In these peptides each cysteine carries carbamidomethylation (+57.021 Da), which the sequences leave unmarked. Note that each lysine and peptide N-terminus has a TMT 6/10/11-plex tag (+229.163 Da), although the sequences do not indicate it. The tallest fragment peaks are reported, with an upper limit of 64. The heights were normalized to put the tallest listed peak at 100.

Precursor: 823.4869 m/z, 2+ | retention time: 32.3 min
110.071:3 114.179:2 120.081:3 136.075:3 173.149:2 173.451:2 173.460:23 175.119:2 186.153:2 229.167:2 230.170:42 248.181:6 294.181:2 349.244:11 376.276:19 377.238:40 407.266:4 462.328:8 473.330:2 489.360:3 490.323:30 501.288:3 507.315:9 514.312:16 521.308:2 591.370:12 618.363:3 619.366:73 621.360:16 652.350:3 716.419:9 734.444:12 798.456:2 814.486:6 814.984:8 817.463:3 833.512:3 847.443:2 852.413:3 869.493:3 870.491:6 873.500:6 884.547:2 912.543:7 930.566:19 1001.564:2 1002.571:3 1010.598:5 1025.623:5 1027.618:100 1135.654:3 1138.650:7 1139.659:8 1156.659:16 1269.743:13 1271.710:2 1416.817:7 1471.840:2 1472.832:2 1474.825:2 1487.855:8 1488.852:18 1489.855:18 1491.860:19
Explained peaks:
- y1, 376.28
- y2, 507.32
- y3, 621.36
- y4, 734.44
- y5, 833.51
- y6, 930.57
- y7, 1027.62
- y7++, 514.31
- y8, 1156.66
- y9, 1269.74
- b1, 377.24
- b2, 490.32
- b3, 619.37
- b4, 716.42
- b6, 912.54
- b7, 1025.62
- b8, 1139.66
- y7-NH3, 1010.60
- y8-H2O, 1138.65
- a1, 349.24
- a2, 462.33
- a3, 591.37
- a6, 884.55
- p-H2O++, 814.49
- p-NH3++, 814.98
- int(PPV), 294.18
- int(PPVL), 407.27
- int(PPVLN), 521.31
- int(PPVLNM), 652.35
- imm. F, 120.08
- intact tag, 230.17
ID: FIEPPVLNMK (confident, 99%)
Modified residues: only the fixed ones; Chemical formula: C72[13C]8H130N14[15N]2O18S; Calculated mass: 1644.9679 Da; Precursor error: -5.2 ppm; Bonds covered: 9 of 9; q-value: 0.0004; From protein: Dynein axonemal heavy chain 2 (DNAH2, Q9P225); Residues: 3816-3825; Species: Homo sapiens

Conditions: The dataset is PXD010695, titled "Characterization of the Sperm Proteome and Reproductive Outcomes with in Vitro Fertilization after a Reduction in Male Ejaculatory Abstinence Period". The sample material stems from Homo sapiens. Recorded for this sample: material: sperm from semen; clinical group: normal. The enzyme used for digestion was trypsin. Peptides were fragmented with HCD and the spectra were recorded on Orbitrap Fusion.